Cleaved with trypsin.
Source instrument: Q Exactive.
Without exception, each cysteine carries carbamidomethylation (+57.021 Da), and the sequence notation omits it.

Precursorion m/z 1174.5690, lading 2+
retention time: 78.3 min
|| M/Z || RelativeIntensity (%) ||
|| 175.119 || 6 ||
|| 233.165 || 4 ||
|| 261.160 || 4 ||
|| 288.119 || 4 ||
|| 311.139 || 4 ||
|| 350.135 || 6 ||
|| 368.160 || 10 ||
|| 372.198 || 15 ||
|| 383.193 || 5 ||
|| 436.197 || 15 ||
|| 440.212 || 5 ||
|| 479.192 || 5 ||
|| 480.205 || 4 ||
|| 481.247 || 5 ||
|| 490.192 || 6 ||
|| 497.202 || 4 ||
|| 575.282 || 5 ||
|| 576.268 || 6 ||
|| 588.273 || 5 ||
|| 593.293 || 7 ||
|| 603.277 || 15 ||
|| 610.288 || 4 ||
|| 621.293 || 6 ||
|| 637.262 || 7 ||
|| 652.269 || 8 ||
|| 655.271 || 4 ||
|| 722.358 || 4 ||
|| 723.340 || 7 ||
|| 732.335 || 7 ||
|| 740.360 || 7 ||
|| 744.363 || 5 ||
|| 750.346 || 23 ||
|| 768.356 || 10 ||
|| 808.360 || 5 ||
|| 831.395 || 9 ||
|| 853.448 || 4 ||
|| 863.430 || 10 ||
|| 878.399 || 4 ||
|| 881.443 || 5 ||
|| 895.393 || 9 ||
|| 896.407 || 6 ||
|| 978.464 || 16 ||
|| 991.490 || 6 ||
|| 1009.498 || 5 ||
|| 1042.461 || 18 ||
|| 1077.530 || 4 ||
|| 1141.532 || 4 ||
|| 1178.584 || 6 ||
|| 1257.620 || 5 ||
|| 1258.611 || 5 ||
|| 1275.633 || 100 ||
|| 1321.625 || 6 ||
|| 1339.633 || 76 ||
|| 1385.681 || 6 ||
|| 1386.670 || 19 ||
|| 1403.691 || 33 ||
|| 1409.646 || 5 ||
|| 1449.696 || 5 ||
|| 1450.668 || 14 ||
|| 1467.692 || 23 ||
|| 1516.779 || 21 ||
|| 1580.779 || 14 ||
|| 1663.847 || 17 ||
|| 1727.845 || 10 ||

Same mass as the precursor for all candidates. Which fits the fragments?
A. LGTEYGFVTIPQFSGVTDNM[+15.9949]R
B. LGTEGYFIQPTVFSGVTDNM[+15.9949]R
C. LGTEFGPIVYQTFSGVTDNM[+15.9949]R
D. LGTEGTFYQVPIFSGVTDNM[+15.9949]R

The answer is B.

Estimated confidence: 99%
Marked peaks: {"175.119": "y1", "233.165": "int FI-CO", "261.160": "int FI", "288.119": "int GTE", "311.139": "int YF", "350.135": "int EGY", "368.160": "int GYF", "372.198": "y3-CH4SO", "383.193": "b4-H2O", "436.197": "y3", "440.212": "b5-H2O", "481.247": "int GYFI", "497.202": "int EGYF", "588.273": "y5-CH4SO", "593.293": "a6", "603.277": "b6-H2O", "621.293": "b6", "652.269": "y5", "740.360": "a7", "744.363": "y7-CH4SO", "750.346": "b7-H2O", "768.356": "b7", "808.360": "y7", "831.395": "y8-CH4SO", "853.448": "a8", "863.430": "b8-H2O", "881.443": "b8", "895.393": "y8", "978.464": "y9-CH4SO", "991.490": "b9-H2O", "1009.498": "b9", "1042.461": "y9", "1077.530": "y10-CH4SO", "1141.532": "y10", "1178.584": "y11-CH4SO", "1275.633": "y12-CH4SO", "1321.625": "y12-H2O", "1339.633": "y12", "1403.691": "y13-CH4SO", "1450.668": "y13-NH3", "1467.692": "y13", "1516.779": "y14-CH4SO", "1580.779": "y14", "1663.847": "y15-CH4SO", "1727.845": "y15"}